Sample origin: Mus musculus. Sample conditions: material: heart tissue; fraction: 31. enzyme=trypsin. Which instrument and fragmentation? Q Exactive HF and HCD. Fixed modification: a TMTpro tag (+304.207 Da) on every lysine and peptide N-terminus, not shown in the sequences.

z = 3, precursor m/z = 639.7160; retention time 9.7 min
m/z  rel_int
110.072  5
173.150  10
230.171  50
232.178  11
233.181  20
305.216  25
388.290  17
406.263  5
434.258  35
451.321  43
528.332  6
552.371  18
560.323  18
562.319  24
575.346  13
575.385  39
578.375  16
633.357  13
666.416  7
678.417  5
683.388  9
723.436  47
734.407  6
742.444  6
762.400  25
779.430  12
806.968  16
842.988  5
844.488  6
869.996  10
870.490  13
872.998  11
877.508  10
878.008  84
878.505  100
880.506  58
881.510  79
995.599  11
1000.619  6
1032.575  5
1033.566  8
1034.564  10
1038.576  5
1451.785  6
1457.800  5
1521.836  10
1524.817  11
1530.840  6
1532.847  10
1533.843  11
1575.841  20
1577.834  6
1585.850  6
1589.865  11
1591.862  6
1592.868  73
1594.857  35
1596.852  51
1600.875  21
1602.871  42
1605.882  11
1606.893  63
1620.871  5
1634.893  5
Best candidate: EQAEKGNTK, secure, 99%
Modifications: only the fixed ones
Elemental formula: C64[13C]21H144N16[15N]6O26
Theoretical neutral mass: 1916.1149 Da
Precursor error: +5.9 ppm
Share of listed intensity explained: 21%
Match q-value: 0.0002
Source protein: Myosin-11 (Myh11, O08638)
Species: Mus musculus
Residues whose order the peaks leave open: none
Peak annotations: 451.321 is y1, 552.371 is y2, 666.416 is y3, 723.436 is y4, 578.375 is y5²⁺, 678.417 is y7²⁺, 742.444 is y8²⁺, 434.258 is b1, 562.319 is b2, 633.357 is b3, 762.400 is b4, 683.388 is b7²⁺, 406.263 is a1, 734.407 is a4, 305.216 is tag ion